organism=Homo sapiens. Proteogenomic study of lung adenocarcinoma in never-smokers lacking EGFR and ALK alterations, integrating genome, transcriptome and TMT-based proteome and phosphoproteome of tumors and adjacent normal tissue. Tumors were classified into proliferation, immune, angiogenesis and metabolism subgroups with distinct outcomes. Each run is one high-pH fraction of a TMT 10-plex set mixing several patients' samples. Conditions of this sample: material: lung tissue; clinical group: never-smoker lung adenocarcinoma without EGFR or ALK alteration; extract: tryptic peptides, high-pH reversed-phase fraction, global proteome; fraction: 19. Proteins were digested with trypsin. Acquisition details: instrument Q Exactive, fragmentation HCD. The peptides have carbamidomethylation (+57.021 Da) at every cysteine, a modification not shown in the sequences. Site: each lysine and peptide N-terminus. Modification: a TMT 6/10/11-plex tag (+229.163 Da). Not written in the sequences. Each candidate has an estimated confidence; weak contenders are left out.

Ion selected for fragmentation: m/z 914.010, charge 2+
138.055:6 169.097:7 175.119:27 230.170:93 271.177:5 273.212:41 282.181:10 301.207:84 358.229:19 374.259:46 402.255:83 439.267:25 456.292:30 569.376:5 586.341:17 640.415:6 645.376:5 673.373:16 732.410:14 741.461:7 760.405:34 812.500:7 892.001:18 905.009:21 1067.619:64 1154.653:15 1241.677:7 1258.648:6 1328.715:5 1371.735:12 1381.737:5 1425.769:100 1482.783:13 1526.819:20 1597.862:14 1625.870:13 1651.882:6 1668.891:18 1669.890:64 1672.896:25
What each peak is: 169.097 is internal PA, 175.119 is y1+, 230.170 is cleaved tag, 271.177 is y2-NH3+, 273.212 is a1+, 282.181 is internal ALP, 301.207 is b1+, 374.259 is a2+, 402.255 is b2+, 439.267 is y4-NH3+, 456.292 is y4+, 569.376 is y5+, 586.341 is b4+, 640.415 is y6+, 645.376 is a5+, 673.373 is b5+, 732.410 is a6+, 741.461 is y7+, 760.405 is b6+, 812.500 is y8+, 905.009 is precursor-H2O++, 1067.619 is y11+, 1154.653 is y12+, 1241.677 is y13+, 1258.648 is b12+, 1328.715 is y14+, 1371.735 is b13+, 1425.769 is y15+, 1526.819 is y16+
Call: ATPSSSPGTATALPALR - near certain, 99%
Calculated monoisotopic mass: 1826.0101 Da
Cleavages seen: 12 of 16
Protein: Mucin-5B (MUC5B, Q9HC84)
Organism: Homo sapiens
Residues whose order the peaks leave open: P7-T9, P14-L16